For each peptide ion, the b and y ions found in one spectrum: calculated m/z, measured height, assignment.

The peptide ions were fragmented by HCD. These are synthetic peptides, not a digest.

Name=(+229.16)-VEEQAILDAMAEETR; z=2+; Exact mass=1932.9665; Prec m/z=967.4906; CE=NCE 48
m/e;Relative intensity;Annotation
175.119;939;y_1
276.167;999;y_2
329.239;829;b_1
405.209;230;y_3
458.281;819;b_2
534.252;60;y_4
587.324;719;b_3
605.289;50;y_5
715.382;849;b_4
736.329;50;y_6
786.419;829;b_5
807.367;480;y_7
899.504;190;b_6
922.393;60;y_8
1012.588;20;b_7
1035.478;30;y_9
1127.615;90;b_8
1148.562;20;y_10
1198.652;20;b_9

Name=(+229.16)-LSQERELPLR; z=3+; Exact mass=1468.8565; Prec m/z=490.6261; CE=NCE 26
m/e;Relative intensity;Annotation
175.119;500;y_1
193.132;40;y_3++
343.254;40;b_1
385.256;250;y_3
392.245;280;y_6++
422.248;120;b_5++
430.286;60;b_2
456.767;20;y_7++
486.769;170;b_6++
498.340;140;y_4
543.311;450;b_7++
558.345;90;b_3
564.312;50;y_9++
591.838;150;b_8++
627.382;160;y_5
648.380;999;b_9++
687.387;130;b_4

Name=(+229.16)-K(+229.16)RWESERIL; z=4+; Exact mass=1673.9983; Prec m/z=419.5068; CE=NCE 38
m/e;Relative intensity;Annotation
132.102;474;y_1
245.186;115;y_2
248.515;346;b_2+++
294.218;295;b_1++
310.541;51;b_3+++
353.555;423;b_4+++
372.268;282;b_2++
382.566;154;b_5+++
401.287;397;y_3
425.580;756;b_6+++
465.308;38;b_3++
477.614;154;b_7+++
529.829;90;b_4++
530.330;384;y_4
544.796;90;y_8++
573.345;26;b_5++
617.362;999;y_5
637.867;423;b_6++
746.404;243;y_6
932.484;141;y_7

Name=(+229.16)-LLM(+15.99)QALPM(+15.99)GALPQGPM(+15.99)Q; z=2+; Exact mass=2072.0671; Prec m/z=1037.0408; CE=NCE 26
m/e;Relative intensity;Annotation
294.112;20;y_2
391.165;170;y_3
448.186;240;y_4
576.245;20;y_5
673.297;999;y_6
731.432;20;b_4
786.381;70;y_7
802.469;50;b_5
915.553;380;b_6
1158.528;90;y_11
1287.700;100;b_10
1400.784;430;b_11
1625.896;50;b_13
1682.917;20;b_14

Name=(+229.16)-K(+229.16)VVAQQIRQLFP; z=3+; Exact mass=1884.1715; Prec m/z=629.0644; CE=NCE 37
m/e;Relative intensity;Annotation
116.071;999;y_1
263.139;250;y_2
294.218;320;b_1++
343.752;500;b_2++
393.286;589;b_3++
428.805;250;b_4++
492.834;230;b_5++
556.863;430;b_6++
587.428;80;b_1
613.405;220;b_7++
660.383;80;y_5
686.497;30;b_2
691.456;210;b_8++
755.485;260;b_9++
773.467;70;y_6
785.565;230;b_3
812.027;500;b_10++
885.561;270;b_11++
901.525;110;y_7
1029.584;70;y_8
1100.621;240;y_9
1199.690;110;y_10
1298.758;50;y_11

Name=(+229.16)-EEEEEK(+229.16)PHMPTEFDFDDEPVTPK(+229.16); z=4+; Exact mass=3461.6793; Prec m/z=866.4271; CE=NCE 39
m/e;Relative intensity;Annotation
237.168;90;y_2++
287.692;40;y_3++
359.213;30;b_1
376.276;410;y_1
385.752;40;y_5++
473.328;999;y_2
488.255;40;b_2
489.589;70;b_8+++
533.269;30;b_9+++
565.620;10;b_10+++
574.376;350;y_3
599.303;30;b_11+++
616.824;270;b_6++
642.317;70;b_12+++
665.351;40;b_7++
673.445;70;y_4
691.340;20;b_13+++
729.682;130;b_14+++
733.880;519;b_8++
746.341;40;b_4
770.497;220;y_5
799.400;310;b_9++
817.047;30;b_16+++
847.927;10;b_10++
855.389;70;b_17+++
875.383;60;b_5
898.451;20;b_11++
949.470;20;y_20+++
962.972;40;b_12++
1036.506;20;b_13++
1094.019;80;b_14++
1225.067;20;b_16++
1232.641;50;b_6
1282.581;30;b_17++
1347.102;10;b_18++
1466.753;20;b_8

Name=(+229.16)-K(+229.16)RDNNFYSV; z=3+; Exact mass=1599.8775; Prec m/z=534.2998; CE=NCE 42
m/e;Relative intensity;Annotation
118.086;230;y_1
205.118;310;y_2
294.218;20;b_1++
372.268;60;b_2++
429.782;200;b_3++
486.803;100;b_4++
543.825;999;b_5++
617.359;300;b_6++
698.891;60;b_7++
742.407;20;b_8++
1086.642;20;b_5

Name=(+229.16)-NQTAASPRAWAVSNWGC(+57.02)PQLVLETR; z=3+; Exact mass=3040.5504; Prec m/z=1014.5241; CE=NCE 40
m/e;Relative intensity;Annotation
175.119;929;y_1
276.167;999;y_2
344.213;579;b_1
405.209;180;y_3
472.272;340;b_2
518.293;260;y_4
528.293;180;b_8++
573.319;290;b_3
617.362;170;y_5
644.357;380;b_4
656.852;120;b_10++
692.370;190;b_11++
715.394;649;b_5
730.446;250;y_6
741.904;240;b_12++
785.420;380;b_13++
802.426;719;b_6
842.442;819;b_14++
858.504;130;y_7
899.478;150;b_7
935.482;210;b_15++
955.557;929;y_8
963.992;430;b_16++
1044.008;500;b_17++
1115.588;150;y_9
1120.573;190;y_19++
1156.563;290;b_19++
1172.609;639;y_10
1199.608;170;y_21++
1213.105;140;b_20++
1235.126;170;y_22++
1285.650;130;y_23++
1358.688;250;y_11
1434.227;130;b_24++
1472.731;120;y_12
1559.763;220;y_13

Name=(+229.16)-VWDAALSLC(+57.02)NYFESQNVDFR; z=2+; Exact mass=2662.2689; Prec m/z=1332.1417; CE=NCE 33
m/e;Relative intensity;Annotation
175.119;78;y_1
322.187;999;y_2
329.239;411;b_1
437.214;78;y_3
515.318;137;b_2
536.283;20;y_4
630.345;725;b_3
650.326;59;y_5
701.382;255;b_4
772.419;372;b_5
778.384;20;y_6
865.416;157;y_7
885.503;274;b_6
972.535;157;b_7
994.459;59;y_8
1085.619;59;b_8
1141.527;59;y_9
1245.650;39;b_9
1304.591;20;y_10
1359.693;39;b_10
1418.634;20;y_11
1522.756;39;b_11
1578.664;59;y_12
1691.748;20;y_13
1778.780;59;y_14

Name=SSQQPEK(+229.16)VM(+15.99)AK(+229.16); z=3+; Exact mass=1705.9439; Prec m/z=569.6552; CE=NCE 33
m/e;Relative intensity;Annotation
175.071;40;b_2
297.678;10;y_3++
303.130;60;b_3
376.276;80;y_1
431.188;80;b_4
447.313;100;y_2
525.841;80;y_5++
590.362;20;y_6++
594.348;130;y_3
638.889;999;y_7++
693.417;50;y_4
702.918;120;y_8++
766.947;20;y_9++